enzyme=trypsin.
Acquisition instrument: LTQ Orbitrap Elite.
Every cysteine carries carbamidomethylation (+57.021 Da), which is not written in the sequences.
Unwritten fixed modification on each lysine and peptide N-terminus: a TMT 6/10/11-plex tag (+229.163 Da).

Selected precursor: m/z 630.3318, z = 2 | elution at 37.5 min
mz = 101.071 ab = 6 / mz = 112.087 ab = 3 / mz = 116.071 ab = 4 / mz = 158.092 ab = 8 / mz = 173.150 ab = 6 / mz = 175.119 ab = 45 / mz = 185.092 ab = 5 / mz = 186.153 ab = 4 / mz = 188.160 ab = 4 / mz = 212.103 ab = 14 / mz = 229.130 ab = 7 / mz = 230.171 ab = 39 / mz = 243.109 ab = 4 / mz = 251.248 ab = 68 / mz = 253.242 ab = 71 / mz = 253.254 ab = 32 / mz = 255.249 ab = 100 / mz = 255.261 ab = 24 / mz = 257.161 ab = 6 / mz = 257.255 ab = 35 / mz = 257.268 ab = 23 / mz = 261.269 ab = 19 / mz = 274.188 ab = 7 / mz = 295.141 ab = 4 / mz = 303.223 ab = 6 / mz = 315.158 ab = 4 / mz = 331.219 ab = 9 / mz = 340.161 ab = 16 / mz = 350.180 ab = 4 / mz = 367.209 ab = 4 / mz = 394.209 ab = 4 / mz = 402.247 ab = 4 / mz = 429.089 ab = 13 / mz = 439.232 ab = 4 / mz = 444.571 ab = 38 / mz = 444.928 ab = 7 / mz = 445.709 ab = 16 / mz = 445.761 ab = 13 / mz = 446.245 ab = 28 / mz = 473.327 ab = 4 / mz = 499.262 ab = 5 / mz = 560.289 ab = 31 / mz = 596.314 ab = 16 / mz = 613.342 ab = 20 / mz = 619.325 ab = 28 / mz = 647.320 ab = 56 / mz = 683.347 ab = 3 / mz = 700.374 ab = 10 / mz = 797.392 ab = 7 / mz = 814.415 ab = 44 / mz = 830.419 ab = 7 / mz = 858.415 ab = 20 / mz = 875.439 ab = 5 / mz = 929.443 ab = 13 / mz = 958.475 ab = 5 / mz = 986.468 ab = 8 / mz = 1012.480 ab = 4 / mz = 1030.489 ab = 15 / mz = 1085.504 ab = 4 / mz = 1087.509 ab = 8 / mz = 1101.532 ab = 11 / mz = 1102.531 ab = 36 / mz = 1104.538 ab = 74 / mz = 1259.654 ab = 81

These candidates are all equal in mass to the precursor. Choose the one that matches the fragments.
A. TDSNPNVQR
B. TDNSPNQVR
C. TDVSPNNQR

B - TDNSPNQVR. Matched ions (b and y): 9 for A, 13 for B and 5 for C.

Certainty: 99%
Ion assignments: imm. Q at 101.071, imm. R-17 at 112.087, y1-17 at 158.092, y1 at 175.119, tag ion at 230.171, y2-17 at 257.161, y2 at 274.188, a1 at 303.223, b1 at 331.219, int. PNQ at 340.161, y3 at 402.247, int. PNQV at 439.232, b2 at 446.245, y4-17 at 499.262, b3 at 560.289, y5-17 at 596.314, y5 at 613.342, a4 at 619.325, b4 at 647.320, y6-17 at 683.347, y6 at 700.374, y7-17 at 797.392, y7 at 814.415, a6 at 830.419, b6 at 858.415, y8 at 929.443, a7 at 958.475, b7 at 986.468, precursor at 1259.654